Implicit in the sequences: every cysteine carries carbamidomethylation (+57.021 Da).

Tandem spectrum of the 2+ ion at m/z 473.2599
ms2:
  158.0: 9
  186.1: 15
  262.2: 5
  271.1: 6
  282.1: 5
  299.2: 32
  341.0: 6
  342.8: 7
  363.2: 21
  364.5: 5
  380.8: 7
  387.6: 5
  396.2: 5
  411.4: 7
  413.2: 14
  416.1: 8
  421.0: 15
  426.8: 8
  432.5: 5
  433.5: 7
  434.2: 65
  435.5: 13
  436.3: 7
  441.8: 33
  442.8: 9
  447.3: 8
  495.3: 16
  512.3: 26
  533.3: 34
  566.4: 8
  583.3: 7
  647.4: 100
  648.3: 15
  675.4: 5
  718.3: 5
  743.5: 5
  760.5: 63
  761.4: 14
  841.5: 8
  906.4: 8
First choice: NALNVATSR [confident, 99%]
Modified residues: none | Calculated mass: 944.5039 Da | Protein's organism: Mesomycoplasma hyopneumoniae | Measured neutral mass: 944.505 Da
Peaks accounted for: 158.0: a2 or y1-NH3, 186.1: b2, 262.2: y2, 271.1: a3, 282.1: b3-NH3, 299.2: b3, 363.2: y3, 380.8: y7^2+, 396.2: b4-NH3, 413.2: b4, 434.2: y4, 495.3: b5-NH3, 512.3: b5, 533.3: y5, 566.4: b6-NH3, 583.3: b6, 647.4: y6, 648.3: y6 isotope, 760.5: y7, 761.4: y7 isotope

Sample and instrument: Species listed for the study: Mesomycoplasma hyopneumoniae 232 and Mycoplasma feriruminatoris. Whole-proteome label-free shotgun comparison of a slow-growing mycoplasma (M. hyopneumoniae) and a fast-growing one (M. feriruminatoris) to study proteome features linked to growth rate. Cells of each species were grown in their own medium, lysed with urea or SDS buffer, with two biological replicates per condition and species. Proteins were digested with trypsin. Mass spectrometer LTQ Orbitrap Velos, fragmentation CID. The fragment scans are low resolution (about ±0.5 m/z).